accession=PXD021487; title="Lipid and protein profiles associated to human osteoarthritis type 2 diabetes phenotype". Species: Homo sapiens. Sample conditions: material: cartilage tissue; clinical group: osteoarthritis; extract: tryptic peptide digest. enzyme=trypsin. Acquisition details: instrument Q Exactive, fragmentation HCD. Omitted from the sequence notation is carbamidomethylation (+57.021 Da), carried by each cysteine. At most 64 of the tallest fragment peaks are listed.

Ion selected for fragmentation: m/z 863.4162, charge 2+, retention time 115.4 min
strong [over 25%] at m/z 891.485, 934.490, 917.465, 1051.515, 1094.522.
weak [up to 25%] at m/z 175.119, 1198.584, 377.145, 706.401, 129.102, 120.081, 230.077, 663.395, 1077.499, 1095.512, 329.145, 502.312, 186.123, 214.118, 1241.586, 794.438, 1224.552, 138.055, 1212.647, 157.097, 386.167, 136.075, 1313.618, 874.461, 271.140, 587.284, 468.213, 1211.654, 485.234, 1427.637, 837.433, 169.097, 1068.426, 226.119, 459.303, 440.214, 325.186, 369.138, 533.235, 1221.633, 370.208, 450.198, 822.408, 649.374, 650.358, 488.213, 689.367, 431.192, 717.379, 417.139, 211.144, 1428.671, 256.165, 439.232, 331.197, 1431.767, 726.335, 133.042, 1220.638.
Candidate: VGVNDFCPMGFGVK(+43.01)R
How sure: fairly high
Elemental formula: C75H116N22O21S2 | Monoisotopic mass: 1724.8127 Da | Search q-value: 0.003 | Protein match: Biglycan (BGN, P21810) | Position in protein: 315-329 | Species: Homo sapiens | Observed mass: 1724.818 Da
Peak labels: 175.119 y1 | 502.312 y4 | 649.374 y5 | 706.401 y6 | 837.433 y7 | 934.490 y8 | 1094.522 y9 | 1241.586 y10 | 157.097 b2 | 256.165 b3 | 370.208 b4 | 485.234 b5 | 689.367 y6-NH3 | 917.465 y8-NH3 | 1077.499 y9-NH3 | 468.213 b5-NH3 | 129.102 a2 | 186.123 internal VN-CO | 214.118 internal VN | 230.077 internal ND | 271.140 internal GVN | 329.145 internal VND | 377.145 internal NDF | 386.167 internal GVND | 120.081 immonium F | 133.042 immonium C(cam)